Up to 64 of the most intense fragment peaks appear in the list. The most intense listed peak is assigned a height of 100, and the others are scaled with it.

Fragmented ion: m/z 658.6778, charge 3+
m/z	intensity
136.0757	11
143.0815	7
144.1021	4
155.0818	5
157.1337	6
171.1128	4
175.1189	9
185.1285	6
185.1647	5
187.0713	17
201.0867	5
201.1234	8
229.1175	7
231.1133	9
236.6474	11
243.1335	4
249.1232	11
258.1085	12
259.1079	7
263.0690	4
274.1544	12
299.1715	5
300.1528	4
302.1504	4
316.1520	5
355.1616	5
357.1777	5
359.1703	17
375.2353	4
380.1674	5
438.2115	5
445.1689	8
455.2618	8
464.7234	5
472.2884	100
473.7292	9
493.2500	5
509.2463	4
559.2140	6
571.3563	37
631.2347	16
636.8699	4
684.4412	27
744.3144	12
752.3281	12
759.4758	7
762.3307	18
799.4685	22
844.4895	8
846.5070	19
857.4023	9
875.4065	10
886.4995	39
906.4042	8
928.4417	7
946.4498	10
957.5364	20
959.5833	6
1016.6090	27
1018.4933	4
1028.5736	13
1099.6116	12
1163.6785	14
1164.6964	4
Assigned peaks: 175.1189 [y1], 375.2353 [y3], 472.2884 [y4], 236.6474 [y4 2+], 571.3563 [y5], 799.4685 [y7], 886.4995 [y8], 957.5364 [y9], 1028.5736 [y10], 1099.6116 [y11], 762.3307 [b7], 875.4065 [b8], 946.4498 [b9], 455.2618 [y4-NH3], 259.1079 [b2-H2O], 445.1689 [b4-H2O], 631.2347 [b6-H2O], 744.3144 [b7-H2O], 857.4023 [b8-H2O], 928.4417 [b9-H2O], 249.1232 [a2], 143.0815 [AA internal], 157.1337 [IA-CO internal], 185.1285 [IA internal], 187.0713 [GE internal], 201.0867 [EA internal], 201.1234 [LS internal], 229.1175 [DL internal], 258.1085 [GEA internal], 300.1528 [ADL internal], 316.1520 [SQ(deam)V internal]
Candidate peptides:
  EFGEADLIAAASQ(deam)VVPLSR (very strong, 98%)
Mods: deamidation on Q13
Chemical formula: C87H140N22O30
Mass error: +0.5 ppm
Explained intensity: 63%
Bond coverage: 10 of 18
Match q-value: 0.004

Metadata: Protease used: trypsin. Tandem mass spectra were obtained on Q Exactive by means of HCD fragmentation.